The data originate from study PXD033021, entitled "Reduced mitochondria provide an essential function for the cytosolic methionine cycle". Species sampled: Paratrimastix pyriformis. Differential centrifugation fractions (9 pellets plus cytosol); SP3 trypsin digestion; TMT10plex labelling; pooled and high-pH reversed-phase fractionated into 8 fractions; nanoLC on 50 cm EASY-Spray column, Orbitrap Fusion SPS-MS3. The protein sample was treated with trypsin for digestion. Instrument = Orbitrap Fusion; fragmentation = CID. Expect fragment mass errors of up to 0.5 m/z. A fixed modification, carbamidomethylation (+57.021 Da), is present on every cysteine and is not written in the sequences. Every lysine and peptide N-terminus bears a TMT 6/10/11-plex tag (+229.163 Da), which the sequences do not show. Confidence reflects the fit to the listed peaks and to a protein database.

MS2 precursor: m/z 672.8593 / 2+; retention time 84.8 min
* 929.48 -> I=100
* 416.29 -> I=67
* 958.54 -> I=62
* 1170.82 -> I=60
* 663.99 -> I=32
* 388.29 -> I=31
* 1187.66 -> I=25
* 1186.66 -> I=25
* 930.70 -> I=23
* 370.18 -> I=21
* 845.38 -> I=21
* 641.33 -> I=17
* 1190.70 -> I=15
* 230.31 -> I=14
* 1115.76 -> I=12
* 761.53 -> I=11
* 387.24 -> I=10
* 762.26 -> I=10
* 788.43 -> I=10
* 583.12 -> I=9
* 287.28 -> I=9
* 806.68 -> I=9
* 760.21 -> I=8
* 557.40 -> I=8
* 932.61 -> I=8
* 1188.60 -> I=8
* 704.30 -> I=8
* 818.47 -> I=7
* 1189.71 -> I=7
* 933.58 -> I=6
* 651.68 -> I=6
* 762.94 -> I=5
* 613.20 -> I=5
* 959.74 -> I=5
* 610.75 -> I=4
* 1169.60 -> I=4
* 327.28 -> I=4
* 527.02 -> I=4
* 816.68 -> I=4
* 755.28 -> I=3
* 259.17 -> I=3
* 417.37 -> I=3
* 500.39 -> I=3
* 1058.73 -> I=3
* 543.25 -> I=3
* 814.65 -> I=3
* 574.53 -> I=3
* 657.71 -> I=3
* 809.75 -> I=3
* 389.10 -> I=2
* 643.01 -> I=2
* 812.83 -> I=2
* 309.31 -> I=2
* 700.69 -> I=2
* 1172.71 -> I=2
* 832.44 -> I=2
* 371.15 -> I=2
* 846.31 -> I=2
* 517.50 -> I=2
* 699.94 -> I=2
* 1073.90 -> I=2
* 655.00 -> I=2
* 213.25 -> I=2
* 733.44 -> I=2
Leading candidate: GEPQFGLPDR - very high, 99%
Modified residues: only the fixed ones
Formula: C57[13C]4H94N15[15N]O18
Theoretical neutral mass: 1343.7037 Da
Matched intensity: 62%
Source protein: Transmembrane protein (PAPYR_2626, A0ABQ8US48)
Location: 307-316
Taxon: Paratrimastix pyriformis
Observed mass: 1343.704 Da
Stretches of unproven order: P8-D9
Annotation:
ion	m/z
a(1)	259.17
b(1)	287.28
y(3)-NH3	370.18
y(3)-NH3 iso1	371.15
y(3)	387.24
a(2)	388.29
b(2)	416.29
b(2) iso1	417.37
y(4)	500.39
y(5)	557.40
b(4)	641.33
parent-H2O++	663.99
y(6)	704.30
b(5)	788.43
y(7)	832.44
b(6)	845.38
b(6) iso1	846.31
y(8)	929.48
b(7)	958.54
b(9)	1170.82